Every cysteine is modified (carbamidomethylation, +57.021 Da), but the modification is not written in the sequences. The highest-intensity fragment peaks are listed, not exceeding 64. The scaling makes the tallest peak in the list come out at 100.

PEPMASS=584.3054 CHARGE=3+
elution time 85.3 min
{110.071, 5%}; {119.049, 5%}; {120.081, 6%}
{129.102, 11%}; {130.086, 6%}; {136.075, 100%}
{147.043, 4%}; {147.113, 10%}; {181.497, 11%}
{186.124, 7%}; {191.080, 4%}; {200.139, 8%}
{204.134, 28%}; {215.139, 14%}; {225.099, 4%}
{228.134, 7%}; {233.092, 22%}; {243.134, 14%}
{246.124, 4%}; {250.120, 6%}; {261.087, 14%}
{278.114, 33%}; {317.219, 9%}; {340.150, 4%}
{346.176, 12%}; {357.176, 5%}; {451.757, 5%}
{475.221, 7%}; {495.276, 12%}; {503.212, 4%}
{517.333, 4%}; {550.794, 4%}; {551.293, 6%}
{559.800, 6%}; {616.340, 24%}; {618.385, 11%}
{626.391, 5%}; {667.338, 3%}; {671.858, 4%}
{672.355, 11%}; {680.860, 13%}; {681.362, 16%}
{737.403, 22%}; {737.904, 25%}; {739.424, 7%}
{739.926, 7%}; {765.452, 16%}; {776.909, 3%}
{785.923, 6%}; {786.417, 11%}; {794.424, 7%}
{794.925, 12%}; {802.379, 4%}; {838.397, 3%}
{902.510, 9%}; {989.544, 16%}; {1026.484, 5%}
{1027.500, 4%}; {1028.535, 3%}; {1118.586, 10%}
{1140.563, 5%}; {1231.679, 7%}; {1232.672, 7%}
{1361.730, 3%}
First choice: YNLELESHFTSLLGK, probability 0.99
Monoisotopic mass: 1749.8938 Da | Mass error: +0.4 ppm | Intensity explained: 78% | Taxon: Toxoplasma gondii | Precursor neutral mass: 1749.894 Da | Order not fixed by the main ion series: S11-L12
Peak labels: y1 147.11, y2 204.13, y3 317.22, y5 517.33, y6 618.39, y7 765.45, y8 902.51, y8²⁺ 451.76, y9 989.54, y9²⁺ 495.28, y10 1118.59, y10²⁺ 559.80, y11 1231.68, y11²⁺ 616.34, y12²⁺ 680.86, y13²⁺ 737.40, y14²⁺ 794.42, b2 278.11, y1-H2O 129.10, y1-NH3 130.09, y2-H2O 186.12, y10-H2O²⁺ 550.79, y12-H2O²⁺ 671.86, b2-NH3 261.09, b4-NH3 503.21, a2 250.12, int(NL-CO) 200.14, int(LE-CO) 215.14, int(SH) 225.10, int(NL) 228.13, int(LE) 243.13, int(NLE) 357.18, Imm-H 110.07, Imm-F 120.08, Imm-Y 136.08, y10-H2O²⁺ isotope 551.29, y12²⁺ isotope 681.36, y13²⁺ isotope 737.90, y14²⁺ isotope 794.93, y11 isotope 1232.67

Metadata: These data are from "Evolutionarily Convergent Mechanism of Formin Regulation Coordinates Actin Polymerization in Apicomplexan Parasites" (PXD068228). Taxon: Toxoplasma gondii ME49. Sample conditions: strain: ME49; extract: in-gel tryptic digest. Digestion: trypsin. The data come from Orbitrap Eclipse.